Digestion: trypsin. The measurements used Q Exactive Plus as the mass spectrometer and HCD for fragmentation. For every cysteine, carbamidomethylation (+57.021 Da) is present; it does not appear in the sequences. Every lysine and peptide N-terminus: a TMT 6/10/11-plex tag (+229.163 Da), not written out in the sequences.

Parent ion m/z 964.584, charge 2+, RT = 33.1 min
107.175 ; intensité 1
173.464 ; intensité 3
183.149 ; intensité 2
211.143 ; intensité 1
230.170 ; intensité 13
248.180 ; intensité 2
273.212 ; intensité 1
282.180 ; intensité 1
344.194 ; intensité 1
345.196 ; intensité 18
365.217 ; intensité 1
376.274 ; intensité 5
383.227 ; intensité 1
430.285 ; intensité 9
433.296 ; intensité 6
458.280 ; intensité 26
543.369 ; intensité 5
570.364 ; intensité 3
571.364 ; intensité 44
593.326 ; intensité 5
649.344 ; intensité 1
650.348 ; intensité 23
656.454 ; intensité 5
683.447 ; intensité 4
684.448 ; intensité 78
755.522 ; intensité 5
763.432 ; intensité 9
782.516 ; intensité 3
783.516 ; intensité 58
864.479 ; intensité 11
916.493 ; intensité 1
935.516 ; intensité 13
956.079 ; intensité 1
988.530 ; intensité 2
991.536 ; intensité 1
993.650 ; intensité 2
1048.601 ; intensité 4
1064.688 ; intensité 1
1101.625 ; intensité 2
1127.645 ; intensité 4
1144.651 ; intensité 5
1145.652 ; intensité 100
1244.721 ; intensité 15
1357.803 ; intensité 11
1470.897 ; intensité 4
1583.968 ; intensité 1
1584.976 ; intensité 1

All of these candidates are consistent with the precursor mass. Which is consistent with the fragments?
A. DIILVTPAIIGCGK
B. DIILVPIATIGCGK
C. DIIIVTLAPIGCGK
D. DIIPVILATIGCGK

Choice B, DIILVPIATIGCGK.

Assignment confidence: 99%
Peaks accounted for: 376.274 y1, 433.296 y2, 593.326 y3, 650.348 y4, 763.432 y5, 864.479 y6, 935.516 y7, 1048.601 y8, 1145.652 y9, 1244.721 y10, 1357.803 y11, 1470.897 y12, 1583.968 y13, 345.196 b1, 458.280 b2, 571.364 b3, 684.448 b4, 783.516 b5, 993.650 b7, 1064.688 b8, 1127.645 y9-H2O, 430.285 a2, 543.369 a3, 656.454 a4, 755.522 a5, 956.079 parent-NH3²⁺, 183.149 internal PI-CO, 211.143 internal PI, 282.180 internal PIA, 383.227 internal PIAT, 230.170 whole tag, 1584.976 y13+i